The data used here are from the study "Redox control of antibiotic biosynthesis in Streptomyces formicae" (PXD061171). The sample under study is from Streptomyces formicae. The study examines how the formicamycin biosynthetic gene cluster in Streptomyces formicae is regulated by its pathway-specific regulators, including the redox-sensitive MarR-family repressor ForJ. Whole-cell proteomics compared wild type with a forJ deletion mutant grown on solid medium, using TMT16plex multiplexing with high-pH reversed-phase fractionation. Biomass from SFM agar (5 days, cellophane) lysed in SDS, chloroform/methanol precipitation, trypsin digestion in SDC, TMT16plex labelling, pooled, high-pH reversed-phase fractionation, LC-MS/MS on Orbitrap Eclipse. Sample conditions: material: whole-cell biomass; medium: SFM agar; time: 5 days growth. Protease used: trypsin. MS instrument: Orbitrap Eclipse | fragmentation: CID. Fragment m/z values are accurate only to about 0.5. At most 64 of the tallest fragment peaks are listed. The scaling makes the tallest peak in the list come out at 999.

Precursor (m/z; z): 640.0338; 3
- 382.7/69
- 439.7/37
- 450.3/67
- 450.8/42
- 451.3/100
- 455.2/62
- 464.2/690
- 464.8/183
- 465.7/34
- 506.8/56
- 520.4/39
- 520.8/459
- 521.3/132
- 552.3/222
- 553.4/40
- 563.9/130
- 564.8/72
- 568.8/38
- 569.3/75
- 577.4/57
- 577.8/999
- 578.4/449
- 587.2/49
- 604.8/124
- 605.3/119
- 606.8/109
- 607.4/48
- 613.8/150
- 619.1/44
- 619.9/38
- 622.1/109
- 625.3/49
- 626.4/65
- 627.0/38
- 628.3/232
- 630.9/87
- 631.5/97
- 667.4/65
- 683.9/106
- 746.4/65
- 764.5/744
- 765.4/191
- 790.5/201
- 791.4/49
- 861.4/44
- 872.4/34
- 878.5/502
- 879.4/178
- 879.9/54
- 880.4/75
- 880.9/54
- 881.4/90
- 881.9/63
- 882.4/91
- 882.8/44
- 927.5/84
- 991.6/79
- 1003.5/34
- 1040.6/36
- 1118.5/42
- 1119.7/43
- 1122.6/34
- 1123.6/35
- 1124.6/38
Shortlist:
#1 [TMTpro]-VVGTEHINPDTK[TMTpro] 0.99
Chemical formula: C72[13C]14H142N18[15N]4O26 | Monoisotopic mass: 1917.0817 Da | Precursor mass error: -1.1 ppm | Explained intensity: 59% | Taxon: Streptomyces formicae | Measured neutral mass: 1917.080 Da
Ion assignments: 382.7 y4++; 439.7 y5++; 451.3 y1; 464.2 b6++; 520.8 b7++; 552.3 y2; 553.4 y2 iso1; 577.8 b8++; 626.4 b9++; 667.4 y3; 683.9 b10++; 746.4 y4-H2O; 764.5 y4; 765.4 y4 iso1; 790.5 b5; 791.4 b5 iso1; 878.5 y5; 879.4 y5 iso1; 927.5 b6; 991.6 y6; 1040.6 b7